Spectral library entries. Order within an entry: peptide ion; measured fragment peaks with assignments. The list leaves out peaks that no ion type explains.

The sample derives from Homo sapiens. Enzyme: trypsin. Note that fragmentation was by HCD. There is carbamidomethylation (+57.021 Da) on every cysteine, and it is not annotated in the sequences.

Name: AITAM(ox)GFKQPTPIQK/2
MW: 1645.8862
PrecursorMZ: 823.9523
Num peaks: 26
101.071 26 immonium Q
120.081 26 immonium F
129.102 100 y1-H2O
130.086 13 y1-NH3
147.113 26 y1
157.133 61 a2
183.149 26 internal-PI-CO
185.128 32 b2
211.143 16 internal-PI
219.079 5 internal-AM(ox)
242.150 13 internal-IQ
257.160 39 y2-H2O
258.144 63 y2-NH3
268.165 22 b3-H2O
275.170 33 y2
286.176 23 b3
339.202 35 b4-H2O
357.212 6 b4
485.308 66 y4
665.388 13 y6-H2O
683.409 38 y6
793.455 5 y7-H2O
794.441 21 y7-NH3
964.488 11 b9
1143.652 10 y10
1162.579 5 b11
Probability correct: 99%